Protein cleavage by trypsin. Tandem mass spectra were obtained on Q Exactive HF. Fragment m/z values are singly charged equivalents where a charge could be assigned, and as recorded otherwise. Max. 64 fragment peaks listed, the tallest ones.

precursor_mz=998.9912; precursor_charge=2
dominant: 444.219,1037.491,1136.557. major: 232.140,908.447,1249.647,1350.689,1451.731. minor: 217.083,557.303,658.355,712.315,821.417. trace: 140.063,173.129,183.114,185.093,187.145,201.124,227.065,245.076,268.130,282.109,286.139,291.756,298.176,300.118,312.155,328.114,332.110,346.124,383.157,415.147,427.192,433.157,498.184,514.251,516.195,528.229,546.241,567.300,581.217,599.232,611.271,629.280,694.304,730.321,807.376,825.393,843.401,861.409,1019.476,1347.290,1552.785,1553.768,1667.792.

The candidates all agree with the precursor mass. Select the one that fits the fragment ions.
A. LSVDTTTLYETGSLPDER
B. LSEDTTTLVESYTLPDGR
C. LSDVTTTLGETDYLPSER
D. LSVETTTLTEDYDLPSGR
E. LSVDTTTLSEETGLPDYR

LSEDTTTLVESYTLPDGR, choice B. Matched b and y ion counts: 1 for A, 17 for B, 1 for C, 2 for D and 2 for E.

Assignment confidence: confident, 99%
Peaks accounted for:
y10: 1136.557
y9: 1037.491
y4: 444.219
y2: 232.140
y12: 1350.689
y8: 908.447
y11: 1249.647
y13: 1451.731
y6: 658.355
y7: 821.417
y5: 557.303
int(SE): 217.083
y4-NH3: 427.192
b7-H2O: 730.321
y14: 1552.785
b2: 201.124
b8-H2O: 843.401
int(SED): 332.110
b6-H2O: 629.280
y15-H2O(2+): 825.393
b5-H2O: 528.229
int(SEDT): 433.157
int(EDT-H2O): 328.114
y9-H2O: 1019.476
y15: 1667.792
b14: 1553.768
b5: 546.241
a2: 173.129
int(EDT): 346.124
b8: 861.409
int(ED): 245.076
b3-H2O: 312.155
b2-H2O: 183.114
int(ED-H2O): 227.065